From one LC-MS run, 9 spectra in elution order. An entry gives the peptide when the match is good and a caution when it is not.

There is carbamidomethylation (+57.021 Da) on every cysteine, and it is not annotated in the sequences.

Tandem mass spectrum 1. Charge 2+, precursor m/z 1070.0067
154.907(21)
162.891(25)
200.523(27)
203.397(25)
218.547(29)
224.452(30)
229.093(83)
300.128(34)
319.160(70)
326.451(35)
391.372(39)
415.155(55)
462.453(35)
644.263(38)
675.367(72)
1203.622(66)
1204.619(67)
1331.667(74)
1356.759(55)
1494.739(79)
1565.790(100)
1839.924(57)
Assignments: b2 (229.093), b3 (300.128), y3 (319.160), b4 (415.155), b7 (644.263), y6 (675.367), y11 (1203.622), y11+i (1204.619), y12 (1331.667), y13 (1494.739), y14 (1565.790)
Peptide candidates:
1. NNADSAAYQAEQSLKDIGDK with an M+1 precursor [90%]
Elemental formula: C88H140N26O36; Calculated mass: 2136.9924 Da; Organism: Pseudoramibacter alactolyticus; Neutral mass: 2137.999 Da (M+1 peak); Stretches of unproven order: S5-A6, A10-L14, K15-I17, G18-K20

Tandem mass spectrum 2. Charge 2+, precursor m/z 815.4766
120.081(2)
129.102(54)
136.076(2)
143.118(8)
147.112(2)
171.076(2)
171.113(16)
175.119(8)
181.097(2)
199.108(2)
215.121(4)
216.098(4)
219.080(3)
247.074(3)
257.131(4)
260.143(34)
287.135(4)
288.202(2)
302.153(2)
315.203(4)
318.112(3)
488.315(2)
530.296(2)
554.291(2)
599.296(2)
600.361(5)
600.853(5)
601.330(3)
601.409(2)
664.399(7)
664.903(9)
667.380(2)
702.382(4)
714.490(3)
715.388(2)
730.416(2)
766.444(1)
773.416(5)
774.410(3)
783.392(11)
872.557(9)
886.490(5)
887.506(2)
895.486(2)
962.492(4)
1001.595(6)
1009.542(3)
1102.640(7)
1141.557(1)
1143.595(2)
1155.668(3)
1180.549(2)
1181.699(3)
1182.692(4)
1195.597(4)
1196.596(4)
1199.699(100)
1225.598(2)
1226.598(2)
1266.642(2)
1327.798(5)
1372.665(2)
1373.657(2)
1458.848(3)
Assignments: a2 (143.118), b2 (171.113), y1 (175.119), int(PT-H2O) (181.097), int(PT) (199.108), int(MK) (260.143), y2 (288.202), b3 (302.153), y4 (488.315), y11^2 (600.361), y5 (601.409), y12^2 (664.399), y12^2+i (664.903), y6 (714.490), y8 (872.557), y9 (1001.595), y10 (1102.640), y11-H2O (1181.699), y11-NH3 (1182.692), y11 (1199.699), y12 (1327.798), y13 (1458.848)
Peptide candidates:
1. AVMKPTEGTILTVIR with an M+1 precursor [99%]
Elemental formula: C72H129N19O21S; Calculated mass: 1627.9331 Da; Organism: Pseudoramibacter alactolyticus; Neutral mass: 1628.939 Da (M+1 peak); Stretches of unproven order: A1-V2, G8-T9, T12-V13

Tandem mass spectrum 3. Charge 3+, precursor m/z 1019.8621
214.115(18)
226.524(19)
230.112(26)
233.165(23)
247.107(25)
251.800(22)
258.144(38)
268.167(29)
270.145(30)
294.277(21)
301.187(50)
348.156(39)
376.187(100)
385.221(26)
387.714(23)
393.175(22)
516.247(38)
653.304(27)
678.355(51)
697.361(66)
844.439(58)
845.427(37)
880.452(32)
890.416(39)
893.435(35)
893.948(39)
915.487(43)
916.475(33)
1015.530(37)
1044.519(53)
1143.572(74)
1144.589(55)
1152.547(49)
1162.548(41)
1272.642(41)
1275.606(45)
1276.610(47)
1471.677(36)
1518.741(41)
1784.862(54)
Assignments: a2 (233.165), y2-NH3 (258.144), int(PAV) (268.167), int(FAE) (348.156), b3 (376.187), y3-H2O (385.221), y5 (678.355), b6 (697.361), b7 (844.439), b8 (915.487), y8 (1015.530), b9 (1044.519), b10 (1143.572), y9 (1144.589), y10 (1275.606), y10+i (1276.610), y15 (1784.862)
Peptide candidates:
1. FLDIAHFAEVKPAVNQMETHVFQQQK with an M+2 precursor [85%]
Elemental formula: C139H211N37O39S; Calculated mass: 3054.5386 Da; Organism: Pseudoramibacter alactolyticus; Neutral mass: 3056.564 Da (M+2 peak); Stretches of unproven order: F1-D3, I4-H6, P12-Q16, T19-V21, F22-K26

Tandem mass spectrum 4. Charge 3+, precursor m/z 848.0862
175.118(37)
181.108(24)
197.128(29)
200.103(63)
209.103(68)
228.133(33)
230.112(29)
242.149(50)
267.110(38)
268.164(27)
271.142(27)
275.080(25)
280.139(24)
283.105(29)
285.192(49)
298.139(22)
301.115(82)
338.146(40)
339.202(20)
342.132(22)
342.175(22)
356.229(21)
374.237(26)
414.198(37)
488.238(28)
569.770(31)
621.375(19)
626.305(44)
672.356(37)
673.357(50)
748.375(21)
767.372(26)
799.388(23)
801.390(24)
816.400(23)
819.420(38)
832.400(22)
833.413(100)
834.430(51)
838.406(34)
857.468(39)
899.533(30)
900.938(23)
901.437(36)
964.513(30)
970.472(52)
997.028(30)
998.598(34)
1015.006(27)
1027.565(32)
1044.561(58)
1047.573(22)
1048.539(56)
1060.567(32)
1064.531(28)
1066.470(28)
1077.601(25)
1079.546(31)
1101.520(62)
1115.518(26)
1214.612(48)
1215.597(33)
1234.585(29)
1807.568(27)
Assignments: y1 (175.118), b3-H2O (283.105), b3 (301.115), b4 (414.198), y7-NH3 (816.400), y7 (833.413), y16^2 (900.938), y16^2+i (901.437), y8 (970.472), y18^2 (1015.006), y19^2 (1064.531), y9 (1101.520), y10 (1214.612)
Peptide candidates:
1. DGQIVQ(+0.98)VGTGEEILMHPADEFVR with an M+1 precursor [65%]
2. DGQIVQVGTGEEILMHPADEFVR with an M+2 precursor [25%]
Organism: Pseudoramibacter alactolyticus; Neutral mass: 2541.237 Da (M+1 peak)

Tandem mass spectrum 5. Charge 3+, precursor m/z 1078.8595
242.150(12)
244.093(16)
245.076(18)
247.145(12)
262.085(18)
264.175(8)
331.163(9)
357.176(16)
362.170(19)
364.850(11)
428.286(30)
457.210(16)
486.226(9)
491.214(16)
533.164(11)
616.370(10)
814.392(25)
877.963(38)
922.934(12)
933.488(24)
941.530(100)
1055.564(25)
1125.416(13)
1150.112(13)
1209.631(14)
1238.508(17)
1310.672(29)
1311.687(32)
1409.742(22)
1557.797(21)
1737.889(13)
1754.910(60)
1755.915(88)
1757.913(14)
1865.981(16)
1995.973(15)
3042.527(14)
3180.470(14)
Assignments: int(QL) (242.150), int(DQ) (244.093), int(DE) (245.076), b2 (247.145), int(TC) (262.085), int(DQL) (357.176), b3 (362.170), y4 (428.286), b4 (491.214), int(CEDQ) (533.164), y6 (616.370), y16^2 (877.963), y17-NH3^2 (933.488), y9 (941.530), y11 (1209.631), y12 (1310.672), y13 (1409.742), y16-NH3 (1737.889), y16 (1754.910), y16+i (1755.915)
Peptide candidates:
1. VFDETCEDQLIQPTFVTMHPVETSPLAK with an M+2 precursor [80%]
Neutral mass: 3233.557 Da (M+2 peak)

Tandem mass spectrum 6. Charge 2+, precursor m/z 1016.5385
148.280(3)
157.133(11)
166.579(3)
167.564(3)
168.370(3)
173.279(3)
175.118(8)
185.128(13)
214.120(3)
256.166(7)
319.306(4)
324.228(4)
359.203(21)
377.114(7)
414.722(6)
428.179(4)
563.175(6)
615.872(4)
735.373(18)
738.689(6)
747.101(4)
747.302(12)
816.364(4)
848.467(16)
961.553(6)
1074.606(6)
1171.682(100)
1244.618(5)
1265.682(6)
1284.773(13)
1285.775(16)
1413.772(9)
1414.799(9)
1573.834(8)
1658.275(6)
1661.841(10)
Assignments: a2 (157.133), y1 (175.118), b2 (185.128), int(NV) (214.120), b3 (256.166), int(LPL) (324.228), y3 (359.203), int(SCE) (377.114), y6 (735.373), b7 (747.302), y7 (848.467), y8 (961.553), y10 (1171.682), y11 (1284.773), y11+i (1285.775), y13 (1573.834)
Peptide candidates:
1. AIADSCELPLIIYNVPSR with an M+1 precursor [99%]
Elemental formula: C90H147N23O28S; Calculated mass: 2030.0507 Da; Organism: Pseudoramibacter alactolyticus; Neutral mass: 2031.062 Da (M+1 peak); Stretches of unproven order: A1-I2, D4-S5, C6-E7, P9-L10, Y13-V15, P16-S17

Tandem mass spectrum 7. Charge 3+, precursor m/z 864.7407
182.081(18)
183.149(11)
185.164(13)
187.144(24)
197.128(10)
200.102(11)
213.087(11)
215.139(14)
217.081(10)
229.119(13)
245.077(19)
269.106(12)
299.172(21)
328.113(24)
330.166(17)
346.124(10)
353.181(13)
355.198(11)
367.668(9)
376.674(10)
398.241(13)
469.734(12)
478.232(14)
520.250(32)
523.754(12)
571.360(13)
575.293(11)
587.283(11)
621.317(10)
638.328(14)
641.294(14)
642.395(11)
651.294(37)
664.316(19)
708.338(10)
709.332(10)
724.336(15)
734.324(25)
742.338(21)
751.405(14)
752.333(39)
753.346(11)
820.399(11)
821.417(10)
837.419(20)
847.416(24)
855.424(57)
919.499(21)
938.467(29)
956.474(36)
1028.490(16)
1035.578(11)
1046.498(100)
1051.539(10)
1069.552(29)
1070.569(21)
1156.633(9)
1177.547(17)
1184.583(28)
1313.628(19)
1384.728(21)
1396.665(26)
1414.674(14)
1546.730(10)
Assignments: y1 (182.081), int(TI-CO) (187.144), int(TI-H2O) (197.128), int(TI) (215.139), int(DE-CO) (217.081), int(ID) (229.119), int(DE) (245.077), int(HM) (269.106), int(DET-H2O) (328.113), int(TID) (330.166), int(DET) (346.124), b8-H2O^2 (469.734), b4 (478.232), int(PEGVH) (520.250), y9^2 (523.754), b5 (641.294), int(PEGVHM) (651.294), y5 (664.316), b6-H2O (724.336), b6 (742.338), y7 (820.399), b7-H2O (837.419), b7 (855.424), b8-H2O (938.467), b8 (956.474), y9-H2O (1028.490), y9 (1046.498), b9-H2O (1051.539), b9 (1069.552), y10 (1177.547), b10 (1184.583), b11 (1313.628), b12-H2O (1396.665), b12 (1414.674)
Peptide candidates:
1. KFSDYTITIDETMPEGVHMTIY with an M+1 precursor [99%]
Elemental formula: C116H175N25O38S2; Calculated mass: 2590.1971 Da; Organism: Pseudoramibacter alactolyticus; Neutral mass: 2591.200 Da (M+1 peak); Stretches of unproven order: K1-D4, P14-E15, G16-V17, H18-I21

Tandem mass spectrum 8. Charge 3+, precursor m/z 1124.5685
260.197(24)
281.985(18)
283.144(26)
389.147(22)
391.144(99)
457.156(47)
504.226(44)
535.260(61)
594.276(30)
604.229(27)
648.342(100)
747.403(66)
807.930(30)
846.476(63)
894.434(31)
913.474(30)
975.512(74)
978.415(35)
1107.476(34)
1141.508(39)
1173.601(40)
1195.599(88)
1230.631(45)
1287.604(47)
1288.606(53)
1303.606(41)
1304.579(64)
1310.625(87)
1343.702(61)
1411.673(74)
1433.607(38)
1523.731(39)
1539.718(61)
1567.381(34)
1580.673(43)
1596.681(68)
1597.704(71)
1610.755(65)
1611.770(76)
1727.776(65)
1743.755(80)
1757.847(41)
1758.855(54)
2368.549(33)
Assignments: y2 (260.197), int(LCD) (389.147), y4 (535.260), y5 (648.342), y6 (747.403), y7 (846.476), y8 (975.512), b13 (1173.601), y10 (1195.599), b14 (1230.631), y11 (1310.625), b15 (1343.702), y12 (1411.673), y13 (1539.718), y14 (1610.755), y14+i (1611.770), y15 (1757.847), y15+i (1758.855)
Peptide candidates:
1. MKVGVIGAGTMGAGIAQAFAQTDGYEVVLCDIK with an M+1 precursor [85%]
Elemental formula: C147H240N38O46S3; Calculated mass: 3369.6771 Da; Organism: Pseudoramibacter alactolyticus; Neutral mass: 3370.684 Da (M+1 peak); Stretches of unproven order: M1-A13, A16-A18, G24-Y25, C30-D31, I32-K33

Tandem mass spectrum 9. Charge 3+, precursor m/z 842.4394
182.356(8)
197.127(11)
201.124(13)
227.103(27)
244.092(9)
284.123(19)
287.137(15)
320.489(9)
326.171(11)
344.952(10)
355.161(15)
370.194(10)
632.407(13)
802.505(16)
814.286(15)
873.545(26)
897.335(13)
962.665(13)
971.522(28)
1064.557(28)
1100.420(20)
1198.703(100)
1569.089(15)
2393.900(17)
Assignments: int(PE) (227.103), int(TGQ) (287.137), int(PEV) (326.171), y6 (632.407), y8 (802.505), b7 (814.286), y9 (873.545), b8-H2O (897.335), b10 (1100.420), y12 (1198.703)
Peptide candidates:
1. M(+15.99)YESTDATGQLLPEVAGLLGLTTK with an M+1 precursor [90%]
Elemental formula: C110H182N26O39S; Calculated mass: 2523.2778 Da; Organism: Pseudoramibacter alactolyticus; Neutral mass: 2524.296 Da (M+1 peak); Stretches of unproven order: M1-A7, T8-Q10, P13-V15, G17-L18, L19-K24

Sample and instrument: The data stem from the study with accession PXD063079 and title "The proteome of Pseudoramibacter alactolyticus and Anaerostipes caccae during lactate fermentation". Species in the dataset: Anaerostipes caccae and Pseudoramibacter alactolyticus. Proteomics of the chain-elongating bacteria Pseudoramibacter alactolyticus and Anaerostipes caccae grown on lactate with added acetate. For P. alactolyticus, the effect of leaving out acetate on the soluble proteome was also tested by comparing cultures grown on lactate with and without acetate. Sample conditions: material: cells; time: mid-exponential phase. The digestion used trypsin. MS2 spectra: HCD, acquired on Q Exactive.